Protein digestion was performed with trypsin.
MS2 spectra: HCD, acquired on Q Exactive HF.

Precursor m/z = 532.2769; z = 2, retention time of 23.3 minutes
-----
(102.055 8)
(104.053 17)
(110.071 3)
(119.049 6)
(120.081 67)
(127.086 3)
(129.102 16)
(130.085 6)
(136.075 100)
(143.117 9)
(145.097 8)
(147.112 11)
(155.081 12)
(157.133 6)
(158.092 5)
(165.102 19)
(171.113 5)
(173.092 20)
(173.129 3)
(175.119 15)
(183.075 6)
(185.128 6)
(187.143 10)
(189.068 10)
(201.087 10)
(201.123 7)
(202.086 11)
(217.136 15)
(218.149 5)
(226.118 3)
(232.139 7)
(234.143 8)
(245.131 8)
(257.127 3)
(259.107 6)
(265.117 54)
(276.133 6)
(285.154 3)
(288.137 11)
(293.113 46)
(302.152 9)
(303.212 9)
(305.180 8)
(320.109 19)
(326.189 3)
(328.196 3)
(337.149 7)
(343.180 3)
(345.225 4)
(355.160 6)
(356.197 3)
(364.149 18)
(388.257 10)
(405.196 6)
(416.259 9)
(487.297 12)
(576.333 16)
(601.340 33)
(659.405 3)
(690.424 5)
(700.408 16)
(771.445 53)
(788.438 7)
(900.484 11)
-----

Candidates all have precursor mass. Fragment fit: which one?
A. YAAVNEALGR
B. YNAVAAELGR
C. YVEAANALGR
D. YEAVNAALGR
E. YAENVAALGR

Option D: YEAVNAALGR.

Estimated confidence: almost certain
Labelled peaks: E immonium (102.055), Y immonium (136.075), internal-AV-CO (143.117), internal-AL-CO (157.133), y1-NH3+ (158.092), internal-AV (171.113), internal-EA-CO (173.092), y1+ (175.119), internal-EA-H2O (183.075), internal-AL (185.128), internal-EA (201.087), y2+ (232.139), a2+ (265.117), internal-AVN (285.154), b2+ (293.113), y3-NH3+ (328.196), y3+ (345.225), b3+ (364.149), y4+ (416.259), y5+ (487.297), y6+ (601.340), y7+ (700.408), y8+ (771.445), y9+ (900.484)